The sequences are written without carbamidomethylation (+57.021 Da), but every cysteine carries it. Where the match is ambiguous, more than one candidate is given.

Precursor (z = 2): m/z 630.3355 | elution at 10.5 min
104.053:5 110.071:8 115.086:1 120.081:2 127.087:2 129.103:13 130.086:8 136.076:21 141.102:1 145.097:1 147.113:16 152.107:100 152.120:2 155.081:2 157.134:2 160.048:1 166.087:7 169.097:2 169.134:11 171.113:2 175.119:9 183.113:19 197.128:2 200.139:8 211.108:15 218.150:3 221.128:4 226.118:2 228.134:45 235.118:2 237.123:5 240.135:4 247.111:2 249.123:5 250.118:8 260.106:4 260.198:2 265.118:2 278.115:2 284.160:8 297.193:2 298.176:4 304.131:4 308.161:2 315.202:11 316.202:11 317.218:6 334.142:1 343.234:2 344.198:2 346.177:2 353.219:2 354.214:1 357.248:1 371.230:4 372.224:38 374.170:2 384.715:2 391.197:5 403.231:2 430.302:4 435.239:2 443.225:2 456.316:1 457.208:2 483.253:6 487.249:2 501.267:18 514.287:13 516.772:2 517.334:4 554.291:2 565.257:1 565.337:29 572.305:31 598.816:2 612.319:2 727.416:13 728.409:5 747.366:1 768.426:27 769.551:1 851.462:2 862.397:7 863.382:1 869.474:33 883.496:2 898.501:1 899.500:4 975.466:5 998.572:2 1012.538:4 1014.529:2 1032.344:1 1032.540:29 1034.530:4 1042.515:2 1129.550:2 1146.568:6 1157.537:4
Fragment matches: 147.113 -> y1 +K, 218.150 -> y2 +A, 315.202 -> y3 +P, 372.224 -> y4 +G, 501.267 -> y5 +E, 572.305 -> y6 +A, 768.426 -> y7 +K(+68.03), 384.715 -> y7++, 869.474 -> y8 +T, 435.239 -> y8++, 1032.540 -> y9 +Y, 516.772 -> y9++, 1146.568 -> y10 +N, 228.134 -> b2 +LN, 391.197 -> b3 +Y, 1042.515 -> b9, 129.103 -> y1-H2O, 130.086 -> y1-NH3, 297.193 -> y3-H2O, 298.176 -> y3-NH3, 354.214 -> y4-H2O, 483.253 -> y5-H2O, 554.291 -> y6-H2O, 851.462 -> y8-H2O, 1014.529 -> y9-H2O, 1129.550 -> y10-NH3, 211.108 -> b2-NH3, 374.170 -> b3-NH3, 200.139 -> a2, 127.087 -> GP-CO internal, 141.102 -> PA-CO internal, 155.081 -> GP internal, 169.097 -> PA internal, 226.118 -> GPA internal, 237.123 -> YT-CO internal, 250.118 -> NY-CO internal, 265.118 -> YT internal, 278.115 -> NY internal, 136.076 -> immonium Y
Putative peptide: LNYTK(+68.03)AEGPAK (almost certain, 99%)
Modifications: crotonylation on K5
Chemical formula: C57H90N14O18
Precursor mass error: +0.6 ppm
Share of listed intensity explained: 51%
Cleavages seen: 10 of 10
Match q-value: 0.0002
Organism: Escherichia coli
Order not shown by the fragments: none

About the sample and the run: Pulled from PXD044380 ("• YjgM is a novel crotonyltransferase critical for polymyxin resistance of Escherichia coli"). The sample material stems from Escherichia coli. Recorded for this sample: material: whole-cell protein; genotype: wild type; extract: crotonyl-lysine peptide enrichment. Digestion: trypsin. Measured on Q Exactive (HCD).